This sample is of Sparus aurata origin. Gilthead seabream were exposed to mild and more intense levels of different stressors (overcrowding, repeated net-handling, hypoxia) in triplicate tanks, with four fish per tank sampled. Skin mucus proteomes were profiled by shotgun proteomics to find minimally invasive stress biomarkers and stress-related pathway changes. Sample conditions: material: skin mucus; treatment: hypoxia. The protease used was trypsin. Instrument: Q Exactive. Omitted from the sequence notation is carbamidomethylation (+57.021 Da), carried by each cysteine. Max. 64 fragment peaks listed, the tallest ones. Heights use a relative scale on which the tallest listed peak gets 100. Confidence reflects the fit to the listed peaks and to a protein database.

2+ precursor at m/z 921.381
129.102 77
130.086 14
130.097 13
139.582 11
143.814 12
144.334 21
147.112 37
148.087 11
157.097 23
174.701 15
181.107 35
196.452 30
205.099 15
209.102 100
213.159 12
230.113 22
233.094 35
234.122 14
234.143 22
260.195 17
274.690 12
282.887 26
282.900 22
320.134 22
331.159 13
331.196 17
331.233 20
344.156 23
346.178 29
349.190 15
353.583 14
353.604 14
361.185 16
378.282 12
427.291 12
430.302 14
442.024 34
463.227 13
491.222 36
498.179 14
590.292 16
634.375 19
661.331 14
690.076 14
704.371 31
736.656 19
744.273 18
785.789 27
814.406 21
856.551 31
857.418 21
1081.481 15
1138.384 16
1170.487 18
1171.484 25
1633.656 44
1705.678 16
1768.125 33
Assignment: HAECYTCTDCGLNLK, 0.90
Mods: only the fixed ones | Molecular formula: C74H116N22O27S3 | Monoisotopic mass: 1840.7542 Da | Explained intensity: 32% | Cleavages seen: 5 of 14 | Protein match: PDZ and LIM domain protein 2 (PDLIM2, A0A671U7W3) | Species: Sparus aurata
Peaks accounted for:
209.102	b2
129.102	y1-H2O
1633.656	y13
147.112	y1
181.107	a2
704.371	y6
320.134	b3-H2O
744.273	b6-H2O
260.195	y2
1138.384	b9
130.086	y1-NH3
498.179	b4